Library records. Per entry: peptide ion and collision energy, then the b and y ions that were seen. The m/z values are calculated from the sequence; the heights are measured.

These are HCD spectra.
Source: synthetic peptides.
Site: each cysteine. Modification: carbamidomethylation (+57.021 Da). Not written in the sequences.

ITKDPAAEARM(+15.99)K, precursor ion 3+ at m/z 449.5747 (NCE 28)
147.113: 0.05 (y1); 215.139: 0.15 (b2); 261.147: 0.08 (y4++); 278.160: 0.01 (b5++); 313.679: 0.02 (b6++); 325.668: 0.02 (y5++); 349.198: 0.02 (b7++); 361.187: 0.06 (y6++); 445.232: 0.63 (y8++); 450.249: 0.02 (y3);
458.261: 0.11 (b4); 502.745: 0.36 (y9++); 521.286: 0.10 (y4); 566.793: 0.74 (y10++); 600.806: 0.02 (b11++); 617.316: 1.00 (y11++); 626.351: 0.05 (b6); 650.329: 0.09 (y5); 721.366: 0.11 (y6); 792.403: 0.04 (y7);
826.430: 0.02 (b8); 889.456: 0.23 (y8); 1004.483: 0.09 (y9)

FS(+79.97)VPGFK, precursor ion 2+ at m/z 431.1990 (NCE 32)
147.113: 0.16 (y1); 224.631: 0.04 (y4++); 294.181: 0.15 (y2); 315.074: 0.02 (b2); 351.203: 0.10 (y3); 448.255: 1.00 (y4); 547.324: 0.06 (y5); 714.322: 0.01 (y6)

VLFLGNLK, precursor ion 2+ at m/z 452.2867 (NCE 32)
147.113: 0.03 (y1); 213.160: 0.30 (b2); 260.197: 0.06 (y2); 346.211: 0.02 (y6++); 360.228: 0.04 (b3); 374.240: 0.05 (y3); 431.261: 0.31 (y4); 544.345: 0.31 (y5); 691.414: 1.00 (y6); 804.498: 0.17 (y7)

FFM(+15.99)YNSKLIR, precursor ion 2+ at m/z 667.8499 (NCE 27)
175.119: 0.26 (y1); 288.203: 0.13 (y2); 295.144: 0.31 (b2); 401.287: 0.17 (y3); 442.180: 0.34 (b3); 447.264: 0.03 (y7++); 520.781: 1.00 (y8++); 529.382: 0.09 (y4); 594.316: 0.73 (y9++); 605.243: 0.04 (b4);
616.414: 0.24 (y5); 719.286: 0.02 (b5); 730.457: 0.46 (y6); 893.520: 0.81 (y7); 934.413: 0.02 (b7); 1040.556: 0.49 (y8); 1047.497: 0.05 (b8); 1160.581: 0.07 (b9); 1187.624: 0.03 (y9)

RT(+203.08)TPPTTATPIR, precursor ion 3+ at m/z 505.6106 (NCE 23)
175.119: 0.12 (y1); 193.132: 0.15 (y3++); 243.655: 0.05 (y4++); 329.698: 0.09 (y6++); 330.172: 0.05 (b4++); 378.698: 0.10 (b5++); 385.256: 0.86 (y3); 477.274: 0.17 (y9++); 486.303: 1.00 (y4); 557.341: 0.72 (y5);
562.283: 0.19 (b3); 658.388: 0.78 (y6); 756.389: 0.08 (b5); 759.436: 0.23 (y7); 856.489: 0.09 (y8); 857.436: 0.29 (b6); 958.484: 0.10 (b7); 1029.521: 0.08 (b8)

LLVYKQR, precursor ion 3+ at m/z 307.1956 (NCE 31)
175.119: 0.37 (y1); 216.140: 0.03 (y3++); 227.175: 0.04 (b2); 297.672: 0.18 (y4++); 303.178: 0.21 (y2); 347.206: 0.10 (y5++); 403.748: 0.05 (y6++); 431.272: 0.49 (y3); 594.336: 1.00 (y4); 693.404: 0.18 (y5)

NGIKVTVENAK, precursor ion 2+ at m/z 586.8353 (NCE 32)
147.113: 0.63 (y1); 172.072: 0.68 (b2); 218.150: 0.17 (y2); 285.156: 0.84 (b3); 332.193: 0.21 (y3); 444.761: 0.46 (y8++); 461.235: 0.18 (y4); 501.303: 0.08 (y9++); 512.319: 0.22 (b5); 529.814: 0.23 (y10++);
560.304: 0.12 (y5); 661.352: 0.69 (y6); 712.435: 0.09 (b7); 760.420: 0.98 (y7); 841.478: 0.16 (b8); 888.515: 1.00 (y8); 955.521: 0.09 (b9)

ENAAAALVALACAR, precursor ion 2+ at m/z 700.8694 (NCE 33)
175.119: 0.09 (y1); 244.093: 0.22 (b2); 246.156: 0.04 (y2); 315.130: 0.33 (b3); 386.167: 0.15 (b4); 406.187: 0.16 (y3); 457.204: 0.11 (b5); 477.224: 0.31 (y4); 528.241: 0.15 (b6); 590.308: 0.33 (y5);
641.325: 0.08 (b7); 661.345: 0.91 (y6); 740.394: 0.03 (b8); 760.413: 1.00 (y7); 811.431: 0.03 (b9); 873.497: 0.76 (y8); 944.535: 0.86 (y9); 1015.572: 0.72 (y10); 1086.609: 0.32 (y11); 1157.646: 0.14 (y12)